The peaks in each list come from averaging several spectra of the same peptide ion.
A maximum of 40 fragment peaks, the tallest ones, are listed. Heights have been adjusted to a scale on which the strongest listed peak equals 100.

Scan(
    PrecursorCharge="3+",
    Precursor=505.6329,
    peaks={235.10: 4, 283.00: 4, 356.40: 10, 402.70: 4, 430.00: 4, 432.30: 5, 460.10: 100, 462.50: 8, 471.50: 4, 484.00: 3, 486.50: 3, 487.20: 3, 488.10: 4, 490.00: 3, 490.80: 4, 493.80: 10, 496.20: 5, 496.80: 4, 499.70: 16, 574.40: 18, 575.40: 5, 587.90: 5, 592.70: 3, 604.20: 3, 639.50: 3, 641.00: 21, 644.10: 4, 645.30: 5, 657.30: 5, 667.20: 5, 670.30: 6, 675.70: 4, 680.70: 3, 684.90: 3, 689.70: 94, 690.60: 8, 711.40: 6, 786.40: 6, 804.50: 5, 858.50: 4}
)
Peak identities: 574.40 = y6 | 711.40 = y7 +H | 356.40 = y7(2+) | 858.50 = y8 +F | 486.50 = y9(2+) +I | 641.00 = y12(2+) +PVL | 689.70 = y13(2+) +P | 460.10 = y13(3+) | 235.10 = b2 +HP | 657.30 = b6 | 804.50 = b7 +F | 402.70 = b7(2+) | 471.50 = b8(2+) +H | 684.90 = b13(2+) | 639.50 = b6-H2O | 575.40 = y6 M+1
Candidate sequences: {"HPPVLIFHGLLGSK": "high, 99%"}
Modifications: none
Formula: C73H115N19O16
Monoisotopic mass: 1513.8769 Da
Explained intensity: 70%
Cleavages seen: 7 of 13
Protein match: Abhydrolase domain-containing protein C22H12.03 (SPAC22H12.03, O94437)
Position in protein: 20-33

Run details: The material is from Schizosaccharomyces pombe. The experiment used CID for fragmentation. MS2 resolution: low (0.5 m/z tolerance).